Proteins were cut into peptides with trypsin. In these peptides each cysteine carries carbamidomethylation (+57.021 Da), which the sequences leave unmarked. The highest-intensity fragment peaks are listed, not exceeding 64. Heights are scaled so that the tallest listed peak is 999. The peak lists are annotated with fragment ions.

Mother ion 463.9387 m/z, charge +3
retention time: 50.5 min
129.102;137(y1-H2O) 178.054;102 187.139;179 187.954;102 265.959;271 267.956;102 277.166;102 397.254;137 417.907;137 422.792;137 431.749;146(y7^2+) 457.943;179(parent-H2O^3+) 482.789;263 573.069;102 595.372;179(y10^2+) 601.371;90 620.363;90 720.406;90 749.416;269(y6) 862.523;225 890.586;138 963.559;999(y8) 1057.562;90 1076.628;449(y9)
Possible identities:
  EALITLETKFPK: fairly confident, 90%
Modified residues: none
Formula: C65H108N14O19
Precursor mass error: +2.0 ppm
Share of listed intensity explained: 50%
Cleavages seen: 5 of 11
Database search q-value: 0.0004
Stretches of unproven order: E1-A2, E7-K12